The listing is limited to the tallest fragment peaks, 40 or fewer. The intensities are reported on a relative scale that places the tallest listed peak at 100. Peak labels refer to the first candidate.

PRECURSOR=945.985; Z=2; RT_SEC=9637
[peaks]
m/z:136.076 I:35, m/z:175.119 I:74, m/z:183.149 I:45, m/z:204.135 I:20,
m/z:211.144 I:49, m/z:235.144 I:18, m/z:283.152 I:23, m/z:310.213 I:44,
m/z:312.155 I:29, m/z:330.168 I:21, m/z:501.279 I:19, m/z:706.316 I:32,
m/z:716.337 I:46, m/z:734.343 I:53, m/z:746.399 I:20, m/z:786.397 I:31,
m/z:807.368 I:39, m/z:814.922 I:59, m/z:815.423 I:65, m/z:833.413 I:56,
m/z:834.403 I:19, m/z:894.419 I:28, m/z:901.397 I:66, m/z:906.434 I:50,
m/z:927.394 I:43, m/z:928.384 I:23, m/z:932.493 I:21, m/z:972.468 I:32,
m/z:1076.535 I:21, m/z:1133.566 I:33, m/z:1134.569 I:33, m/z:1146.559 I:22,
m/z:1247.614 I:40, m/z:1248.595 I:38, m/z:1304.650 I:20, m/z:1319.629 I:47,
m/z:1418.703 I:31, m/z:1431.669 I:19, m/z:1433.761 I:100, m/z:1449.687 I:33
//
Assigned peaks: b8 815.423; y16^2+ 814.922; y8 906.434; y13 1319.629; int VPI 310.213; y7 807.368; y12 1248.595; imm Y 136.076; y11 isotope 1134.569; y11 1133.566; y6 706.316; y14 1418.703; y10 1076.535; y1 204.135; a2 235.144
Likeliest peptide: YVPIVADGGIVTGGDIC[+57.0215]K[+57.0215], 0.65; else YVPIVADGGIVTGGD[+57.0215]IC[+57.0215]K, 0.10
These differ only in where the modification sits.

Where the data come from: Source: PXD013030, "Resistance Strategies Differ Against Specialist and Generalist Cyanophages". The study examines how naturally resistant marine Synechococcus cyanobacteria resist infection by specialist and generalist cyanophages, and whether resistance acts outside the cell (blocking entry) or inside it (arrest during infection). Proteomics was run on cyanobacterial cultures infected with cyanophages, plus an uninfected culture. The sample: organism: Synechococcus; treatment: cyanophage infection. The proteins had been digested by trypsin. Spectra were recorded on Q Exactive using HCD fragmentation.